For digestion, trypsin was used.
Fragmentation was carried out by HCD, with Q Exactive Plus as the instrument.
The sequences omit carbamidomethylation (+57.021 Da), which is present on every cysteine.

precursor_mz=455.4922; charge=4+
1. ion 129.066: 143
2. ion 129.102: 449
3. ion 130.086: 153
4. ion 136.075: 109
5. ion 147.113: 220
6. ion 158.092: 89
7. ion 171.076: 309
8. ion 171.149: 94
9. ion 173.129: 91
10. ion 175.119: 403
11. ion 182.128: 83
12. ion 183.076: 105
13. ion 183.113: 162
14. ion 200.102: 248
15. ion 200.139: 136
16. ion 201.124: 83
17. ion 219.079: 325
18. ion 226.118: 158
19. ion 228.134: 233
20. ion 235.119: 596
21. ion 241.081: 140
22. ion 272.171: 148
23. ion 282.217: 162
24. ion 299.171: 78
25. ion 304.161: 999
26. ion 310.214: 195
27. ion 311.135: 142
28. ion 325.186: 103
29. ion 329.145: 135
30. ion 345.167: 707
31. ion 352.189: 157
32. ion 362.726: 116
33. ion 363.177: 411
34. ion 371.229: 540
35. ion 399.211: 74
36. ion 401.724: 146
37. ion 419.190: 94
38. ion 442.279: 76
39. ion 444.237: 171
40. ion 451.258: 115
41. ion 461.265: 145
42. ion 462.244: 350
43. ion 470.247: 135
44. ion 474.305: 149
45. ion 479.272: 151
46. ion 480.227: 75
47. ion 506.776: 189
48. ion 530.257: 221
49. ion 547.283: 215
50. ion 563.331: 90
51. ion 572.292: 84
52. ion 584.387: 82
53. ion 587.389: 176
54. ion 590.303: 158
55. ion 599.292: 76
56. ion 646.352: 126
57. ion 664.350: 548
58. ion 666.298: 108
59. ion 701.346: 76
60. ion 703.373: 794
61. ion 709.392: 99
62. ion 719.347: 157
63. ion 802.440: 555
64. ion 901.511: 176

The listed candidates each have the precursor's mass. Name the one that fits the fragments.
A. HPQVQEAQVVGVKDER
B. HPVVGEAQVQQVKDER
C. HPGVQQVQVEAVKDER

A (HPQVQEAQVVGVKDER). Count the b and y ions that match: 16 for A, 6 for B and 6 for C.

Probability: 0.99
Fragment assignments: 304.161 = y(2), 703.373 = y(6), 345.167 = b(3)-H2O, 235.119 = b(2), 802.440 = y(7), 363.177 = b(3), 175.119 = y(1), 462.244 = b(4), 200.102 = internal AQ, 228.134 = internal QV, 530.257 = y(4)-NH3, 547.283 = y(4), 506.776 = y(9)-NH3^2+, 901.511 = y(8), 444.237 = b(4)-H2O, 590.303 = b(5), 226.118 = internal PQ, 719.347 = b(6), 352.189 = y(6)^2+, 401.724 = y(7)^2+, 311.135 = internal QEA-H2O, 200.139 = internal QV-CO, 329.145 = internal QEA, 646.352 = y(5), 451.258 = y(8)^2+, 325.186 = internal PQV, 419.190 = y(3), 158.092 = y(1)-NH3, 572.292 = b(5)-H2O, 299.171 = internal AQV